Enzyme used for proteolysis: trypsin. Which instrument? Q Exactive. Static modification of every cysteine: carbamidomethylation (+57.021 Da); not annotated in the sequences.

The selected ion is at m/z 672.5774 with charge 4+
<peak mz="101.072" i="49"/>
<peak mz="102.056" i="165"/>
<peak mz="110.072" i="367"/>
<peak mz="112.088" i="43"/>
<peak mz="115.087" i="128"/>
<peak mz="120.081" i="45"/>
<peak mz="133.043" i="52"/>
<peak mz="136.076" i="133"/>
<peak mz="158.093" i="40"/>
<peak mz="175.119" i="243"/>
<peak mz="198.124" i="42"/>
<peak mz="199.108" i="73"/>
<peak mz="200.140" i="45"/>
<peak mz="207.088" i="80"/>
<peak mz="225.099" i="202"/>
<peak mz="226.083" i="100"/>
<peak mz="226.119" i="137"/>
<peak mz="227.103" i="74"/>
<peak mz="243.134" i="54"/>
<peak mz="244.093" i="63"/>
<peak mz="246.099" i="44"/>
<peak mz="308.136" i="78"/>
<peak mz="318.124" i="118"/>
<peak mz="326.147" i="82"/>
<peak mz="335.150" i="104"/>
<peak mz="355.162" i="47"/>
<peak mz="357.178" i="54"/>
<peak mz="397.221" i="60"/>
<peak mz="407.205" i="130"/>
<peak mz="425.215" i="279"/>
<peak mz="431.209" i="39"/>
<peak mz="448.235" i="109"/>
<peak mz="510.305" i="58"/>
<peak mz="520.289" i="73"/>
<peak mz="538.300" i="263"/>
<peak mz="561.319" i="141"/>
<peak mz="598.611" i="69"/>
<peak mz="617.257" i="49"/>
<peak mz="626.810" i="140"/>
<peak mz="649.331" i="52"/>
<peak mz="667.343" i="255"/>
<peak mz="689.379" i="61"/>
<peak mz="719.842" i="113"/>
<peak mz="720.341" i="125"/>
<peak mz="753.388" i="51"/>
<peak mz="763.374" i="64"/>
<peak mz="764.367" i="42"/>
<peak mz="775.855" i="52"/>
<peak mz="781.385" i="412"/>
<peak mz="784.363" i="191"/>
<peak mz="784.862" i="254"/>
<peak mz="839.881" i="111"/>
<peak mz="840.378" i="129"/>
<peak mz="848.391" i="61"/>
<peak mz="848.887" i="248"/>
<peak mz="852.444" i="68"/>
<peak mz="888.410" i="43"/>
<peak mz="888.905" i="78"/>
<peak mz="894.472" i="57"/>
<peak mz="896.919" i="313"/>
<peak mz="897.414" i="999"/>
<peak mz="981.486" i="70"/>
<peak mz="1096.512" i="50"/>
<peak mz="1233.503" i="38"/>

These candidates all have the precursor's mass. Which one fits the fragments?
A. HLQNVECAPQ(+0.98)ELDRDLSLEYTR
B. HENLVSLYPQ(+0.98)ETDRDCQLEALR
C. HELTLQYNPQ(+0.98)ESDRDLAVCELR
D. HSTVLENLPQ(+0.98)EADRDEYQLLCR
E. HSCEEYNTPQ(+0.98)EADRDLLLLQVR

D

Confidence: 0.85
Close rivals: HSTVLENLPQEADRDEYQLLCR selected as M+1 (0.10)
Fragment annotation for the leading candidate: imm Q at 101.072; imm E at 102.056; imm H at 110.072; imm R-NH3 at 112.088; imm C(cam) at 133.043; imm Y at 136.076; y1-NH3+ at 158.093; y1+ at 175.119; internal PQ(+0.98)-CO at 199.108; b2-H2O+ at 207.088; b2+ at 225.099; internal EN-H2O at 226.083; internal PQ(+0.98) at 227.103; internal LE at 243.134; internal EN at 244.093; b3-H2O+ at 308.136; y2-NH3+ at 318.124; b3+ at 326.147; y2+ at 335.150; internal LEN at 357.178; a4+ at 397.221; b4-H2O+ at 407.205; b4+ at 425.215; y3-NH3+ at 431.209; y3+ at 448.235; a5+ at 510.305; b5-H2O+ at 520.289; b5+ at 538.300; y4+ at 561.319; y14+++ at 598.611; y9++ at 626.810; b6-H2O+ at 649.331; b6+ at 667.343; y5+ at 689.379; y11++ at 719.842; y11++ isotope at 720.341; a7+ at 753.388; b7-H2O+ at 763.374; y12-NH3++ at 775.855; b7+ at 781.385; y12++ at 784.363; y12++ isotope at 784.862; y13-H2O++ at 839.881; y13-NH3++ at 840.378; y13++ at 848.887; y6+ at 852.444; y14-H2O++ at 888.410; y14-NH3++ at 888.905; b8+ at 894.472; y14++ at 897.414; y7+ at 981.486; y8+ at 1096.512